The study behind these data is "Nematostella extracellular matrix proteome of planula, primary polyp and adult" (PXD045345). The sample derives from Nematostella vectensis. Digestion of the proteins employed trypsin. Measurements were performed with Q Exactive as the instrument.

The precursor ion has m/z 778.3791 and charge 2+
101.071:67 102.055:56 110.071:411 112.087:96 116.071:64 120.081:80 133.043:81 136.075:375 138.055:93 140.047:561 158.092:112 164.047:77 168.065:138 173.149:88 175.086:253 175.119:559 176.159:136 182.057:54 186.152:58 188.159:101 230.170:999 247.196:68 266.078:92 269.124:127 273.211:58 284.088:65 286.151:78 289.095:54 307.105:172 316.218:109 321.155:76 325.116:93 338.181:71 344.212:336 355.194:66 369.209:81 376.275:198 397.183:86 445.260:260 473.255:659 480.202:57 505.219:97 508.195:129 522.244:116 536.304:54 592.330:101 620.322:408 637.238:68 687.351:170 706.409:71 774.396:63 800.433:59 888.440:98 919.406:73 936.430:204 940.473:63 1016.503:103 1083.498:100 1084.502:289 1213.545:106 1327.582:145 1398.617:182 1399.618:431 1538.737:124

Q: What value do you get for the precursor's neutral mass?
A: The expression (m/z − 1.00728) × 2 evaluates to 1554.744 Da.

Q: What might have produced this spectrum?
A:
1) [TMT6plex]-NEFPGNQW[Oxidation]YR, fairly high

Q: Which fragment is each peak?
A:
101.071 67 immonium Q
102.055 56 immonium E
110.071 411 ?
112.087 96 immonium R-NH3
116.071 64 ?
120.081 80 immonium F
133.043 81 ?
136.075 375 immonium Y
138.055 93 ?
140.047 561 ?
158.092 112 y1-NH3
164.047 77 ?
168.065 138 ?
173.149 88 ?
175.086 253 ?
175.119 559 y1
176.159 136 ?
182.057 54 ?
186.152 58 ?
188.159 101 ?
230.170 999 cleaved tag
247.196 68 ?
266.078 92 ?
269.124 127 PGN internal
273.211 58 ?
284.088 65 ?
286.151 78 ?
289.095 54 ?
307.105 172 ?
316.218 109 a1
321.155 76 y2-NH3
325.116 93 ?
338.181 71 y2
344.212 336 b1
355.194 66 ?
369.209 81 ?
376.275 198 ?
397.183 86 PGNQ internal
445.260 260 a2
473.255 659 b2
480.202 57 ?
505.219 97 ?
508.195 129 ?
522.244 116 y3-H2O
536.304 54 ?
592.330 101 a3
620.322 408 b3
637.238 68 ?
687.351 170 ?
706.409 71 ?
774.396 63 b5
800.433 59 ?
888.440 98 b6
919.406 73 y7-NH3
936.430 204 y7
940.473 63 ?
1016.503 103 b7
1083.498 100 y8
1084.502 289 ?
1213.545 106 ?
1327.582 145 ?
1398.617 182 ?
1399.618 431 ?
1538.737 124 ?